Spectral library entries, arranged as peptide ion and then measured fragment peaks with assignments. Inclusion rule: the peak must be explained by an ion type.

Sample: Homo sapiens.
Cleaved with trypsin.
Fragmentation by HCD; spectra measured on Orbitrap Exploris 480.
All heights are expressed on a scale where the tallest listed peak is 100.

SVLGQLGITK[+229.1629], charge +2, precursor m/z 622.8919
143.1182|4 internal LG-CO
159.1128|33 a2+
171.1130|10 internal LG
186.0874|15 internal GQ
187.1077|35 b2+
214.1546|3 internal QL-CO
230.1703|36 tag ion
242.1499|3 internal QL
282.1808|6 b3-H2O+
299.1716|24 internal LGQ
300.1940|8 b3+
339.2025|3 b4-H2O+
357.2127|4 b4+
376.2756|36 y1+
435.7857|3 y6-H2O++
477.3234|70 y2+
590.4076|19 y3+
629.4200|3 y4-H2O+
647.4290|100 y4+
760.5132|44 y5+
871.5515|3 y6-NH3+
888.5782|4 y6+
928.5706|3 y7-NH3+
945.5912|15 y7+
1058.6763|3 y8+
How sure: 99%

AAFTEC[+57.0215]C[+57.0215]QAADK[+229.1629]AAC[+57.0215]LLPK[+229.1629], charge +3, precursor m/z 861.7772
115.0864|5 a2+
120.0807|47 imm F
133.0429|8 imm C(cam)
143.0815|5 b2+
230.1700|45 tag ion
249.1232|6 internal FT
289.0969|3 internal C[+57.0215]Q
290.1493|5 b3+
373.1861|5 b4-H2O+
376.2757|24 y1+
391.1980|3 b4+
449.1273|5 internal C[+57.0215]C[+57.0215]Q
473.3285|100 y2+
502.2318|4 b5-H2O+
586.4115|14 y3+
615.3692|7 internal AADK[+229.1629]
679.9313|12 y8++
699.4956|6 y4+
737.4515|5 y9++
772.9657|11 y10++
808.4811|10 y11++
859.5331|8 y5+
864.0107|3 y12-NH3++
872.5132|4 y12++
930.5685|7 y6+
952.5275|6 y13++
1001.6049|5 y7+
1032.5480|6 y14++
1097.0701|3 y15++
How sure: 99%